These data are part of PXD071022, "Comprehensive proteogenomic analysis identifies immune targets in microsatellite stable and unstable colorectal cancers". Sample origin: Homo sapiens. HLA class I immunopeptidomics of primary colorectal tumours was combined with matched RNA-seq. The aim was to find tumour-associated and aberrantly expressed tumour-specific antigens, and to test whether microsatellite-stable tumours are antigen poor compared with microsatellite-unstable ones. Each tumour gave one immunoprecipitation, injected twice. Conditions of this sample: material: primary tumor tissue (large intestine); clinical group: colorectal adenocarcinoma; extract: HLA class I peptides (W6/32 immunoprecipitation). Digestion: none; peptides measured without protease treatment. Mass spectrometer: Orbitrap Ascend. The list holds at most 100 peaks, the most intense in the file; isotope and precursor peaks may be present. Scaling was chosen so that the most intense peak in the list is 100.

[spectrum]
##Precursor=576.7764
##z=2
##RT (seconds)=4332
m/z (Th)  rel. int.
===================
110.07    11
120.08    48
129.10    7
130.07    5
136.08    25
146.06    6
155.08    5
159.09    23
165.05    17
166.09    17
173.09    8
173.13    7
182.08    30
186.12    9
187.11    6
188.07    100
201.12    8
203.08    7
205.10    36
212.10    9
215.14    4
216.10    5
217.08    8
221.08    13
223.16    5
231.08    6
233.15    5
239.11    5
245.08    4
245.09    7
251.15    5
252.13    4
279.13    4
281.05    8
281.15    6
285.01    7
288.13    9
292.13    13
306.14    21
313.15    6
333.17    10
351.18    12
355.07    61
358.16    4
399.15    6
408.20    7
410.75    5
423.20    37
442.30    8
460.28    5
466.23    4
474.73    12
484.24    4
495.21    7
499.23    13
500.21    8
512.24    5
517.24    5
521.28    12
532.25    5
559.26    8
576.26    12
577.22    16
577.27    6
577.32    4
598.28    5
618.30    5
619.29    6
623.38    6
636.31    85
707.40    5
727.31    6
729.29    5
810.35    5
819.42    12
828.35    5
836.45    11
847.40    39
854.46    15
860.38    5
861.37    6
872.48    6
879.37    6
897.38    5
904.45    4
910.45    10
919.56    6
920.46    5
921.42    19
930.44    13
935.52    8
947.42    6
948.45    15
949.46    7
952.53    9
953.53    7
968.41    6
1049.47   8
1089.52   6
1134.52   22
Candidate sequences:
- NVHGLDPNTW | 0.99
Explained intensity: 35%
Cleavages seen: 6 of 9
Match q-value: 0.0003
Precursor neutral mass: 1151.538 Da
Order not shown by the fragments: N1-H3, P7-N8
Marked peaks: y1 = 205.10; y2 = 306.14; y4 = 517.24; b3 = 351.18; b4 = 408.20; b5 = 521.28; b6 = 636.31; b8 = 847.40; b9 = 948.45; b9²⁺ = 474.73; y2-H2O = 288.13; y4-H2O = 499.23; y4-NH3 = 500.21; y8-H2O = 921.42; b3-H2O = 333.17; b6-H2O = 618.30; b6-NH3 = 619.29; b9-H2O = 930.44; a2 = 186.12; a9 = 920.46; int. PNT = 313.15; int. HGLD = 423.20; imm H = 110.07; imm W = 159.09